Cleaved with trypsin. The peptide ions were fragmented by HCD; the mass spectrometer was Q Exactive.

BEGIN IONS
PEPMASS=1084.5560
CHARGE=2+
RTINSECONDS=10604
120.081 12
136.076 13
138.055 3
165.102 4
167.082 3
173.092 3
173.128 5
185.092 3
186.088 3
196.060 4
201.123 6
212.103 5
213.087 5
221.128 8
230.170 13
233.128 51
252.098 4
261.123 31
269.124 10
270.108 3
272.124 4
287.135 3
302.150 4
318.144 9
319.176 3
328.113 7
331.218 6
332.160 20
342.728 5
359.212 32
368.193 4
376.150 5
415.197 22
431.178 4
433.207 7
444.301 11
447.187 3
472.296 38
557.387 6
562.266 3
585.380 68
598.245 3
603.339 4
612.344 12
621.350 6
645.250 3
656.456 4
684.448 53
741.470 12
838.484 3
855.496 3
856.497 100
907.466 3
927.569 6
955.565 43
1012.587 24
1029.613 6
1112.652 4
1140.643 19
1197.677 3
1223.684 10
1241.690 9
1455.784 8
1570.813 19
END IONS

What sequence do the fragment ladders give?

Precursor (2+) at m/z 1084.5560: neutral mass 2167.097 Da.

b ions read from the N-terminal end; the starting point is a proton (1.007):
b1 359.212: +358.205 = E with the terminal +229.16
b2 472.296: +113.084 = L/I
b3 585.380: +113.084 = L/I
b4 684.448: +99.068 = V
b5 741.470: +57.022 = G
b6 856.497: +115.027 = D
b7 955.565: +99.068 = V
b8 1012.587: +57.022 = G
b9 1140.643: +128.056 = Q
b10 1241.690: +101.047 = T
b12 1455.784: +214.094 = tentatively D + V, order unknown
b13 1570.813: +115.029 = D
What is left from the last b ion to MH+ less water: 579.28 = an open gap

So far the sequence reads [TMT6plex]-ELLVGDVGQT<gap 214.094>D<gap 579.28>, with masses in place of the unread parts. Read L as L or I.

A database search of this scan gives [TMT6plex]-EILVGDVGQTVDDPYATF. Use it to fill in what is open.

VD accounts for the 214.094 gap (calc. 214.095).
PYATF accounts for the 579.28 gap (calc. 579.269).
Its calculated mass is 2167.089 Da, and the precursor gives 2167.097.

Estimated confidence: confident, 99%
Identified fragments: {"120.081": "Imm-F", "136.076": "Imm-Y", "173.092": "internal AT", "173.128": "internal TV-CO", "185.092": "internal DP-CO", "186.088": "internal GQ", "201.123": "internal TV", "213.087": "internal DP", "230.170": "tag ion", "233.128": "internal PY-CO", "261.123": "internal PY", "269.124": "internal GQT-H2O", "272.124": "internal VGD", "287.135": "internal GQT", "328.113": "internal DDP", "331.218": "a1", "332.160": "internal PYA", "359.212": "b1", "376.150": "internal DPY", "431.178": "internal TVDD", "433.207": "internal PYAT", "444.301": "a2", "447.187": "internal DPYA", "472.296": "b2", "557.387": "a3", "585.380": "b3", "656.456": "a4", "684.448": "b4", "741.470": "b5", "838.484": "b6-H2O", "856.497": "b6", "927.569": "a7", "955.565": "b7", "1012.587": "b8", "1112.652": "a9", "1140.643": "b9", "1223.684": "b10-H2O", "1241.690": "b10", "1455.784": "b12", "1570.813": "b13"}